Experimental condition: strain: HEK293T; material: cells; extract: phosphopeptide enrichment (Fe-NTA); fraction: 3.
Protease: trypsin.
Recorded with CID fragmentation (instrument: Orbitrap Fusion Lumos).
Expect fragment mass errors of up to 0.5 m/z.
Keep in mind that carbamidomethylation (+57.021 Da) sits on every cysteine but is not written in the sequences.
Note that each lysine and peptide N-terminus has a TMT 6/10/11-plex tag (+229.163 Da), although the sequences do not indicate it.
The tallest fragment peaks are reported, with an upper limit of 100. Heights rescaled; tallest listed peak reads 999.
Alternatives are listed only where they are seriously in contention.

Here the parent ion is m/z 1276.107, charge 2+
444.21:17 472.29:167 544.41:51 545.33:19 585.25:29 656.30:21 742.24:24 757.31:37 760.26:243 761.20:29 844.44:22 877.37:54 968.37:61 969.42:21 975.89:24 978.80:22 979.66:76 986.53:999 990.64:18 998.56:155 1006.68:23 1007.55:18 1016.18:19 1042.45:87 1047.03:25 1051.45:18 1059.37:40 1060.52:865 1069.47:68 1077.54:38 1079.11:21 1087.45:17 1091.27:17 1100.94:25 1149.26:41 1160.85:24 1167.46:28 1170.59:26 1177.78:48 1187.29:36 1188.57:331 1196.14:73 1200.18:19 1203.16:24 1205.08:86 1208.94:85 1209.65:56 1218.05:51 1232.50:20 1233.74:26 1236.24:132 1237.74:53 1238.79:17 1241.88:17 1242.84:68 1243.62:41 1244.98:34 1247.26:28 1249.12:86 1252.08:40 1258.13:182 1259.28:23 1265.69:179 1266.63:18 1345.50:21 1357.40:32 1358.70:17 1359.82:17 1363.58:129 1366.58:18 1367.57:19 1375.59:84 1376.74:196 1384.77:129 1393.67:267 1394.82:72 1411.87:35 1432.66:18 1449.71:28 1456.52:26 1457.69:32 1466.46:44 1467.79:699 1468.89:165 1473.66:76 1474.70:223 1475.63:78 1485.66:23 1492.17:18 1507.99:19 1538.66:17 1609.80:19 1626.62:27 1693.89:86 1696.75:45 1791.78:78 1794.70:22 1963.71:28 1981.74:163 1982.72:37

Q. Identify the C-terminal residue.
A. Arginine [R].

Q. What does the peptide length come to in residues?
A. A total of 21 residues.

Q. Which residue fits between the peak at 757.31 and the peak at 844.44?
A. The observed gap, 87.13, agrees with the residue mass of serine (S), 87.03.

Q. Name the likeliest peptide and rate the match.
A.
  LEPSTSTDQPVT[Phospho]PEPTSQATR (0.98)

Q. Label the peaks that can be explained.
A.
986.53 → y_9
1060.52 → b_8
1467.79 → b_12-H3PO4
1188.57 → b_9
1393.67 → y_13-H3PO4
760.26 → y_7
1474.70 → y_13-NH3
1265.69 → y_12-H3PO4
472.29 → b_2
1468.89 → b_12-H3PO4 isotope
1384.77 → b_11
1363.58 → y_12
1042.45 → b_8-H2O
1693.89 → b_14-H3PO4
1475.63 → y_13-NH3 isotope
1791.78 → b_14
1473.66 → y_13-H2O
1394.82 → y_13-H3PO4 isotope
1069.47 → y_10-H3PO4
968.37 → y_9-H2O
1696.75 → y_16-H3PO4
757.31 → b_5
761.20 → y_7 isotope
1167.46 → y_10
1170.59 → b_9-H2O
844.44 → b_6
1794.70 → y_16
656.30 → b_4
1345.50 → y_12-H2O
1609.80 → y_15-H3PO4

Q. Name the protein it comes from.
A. Mediator of DNA damage checkpoint protein 1 (MDC1, Q14676), residues 1414 to 1434.

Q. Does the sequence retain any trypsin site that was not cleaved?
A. It has none.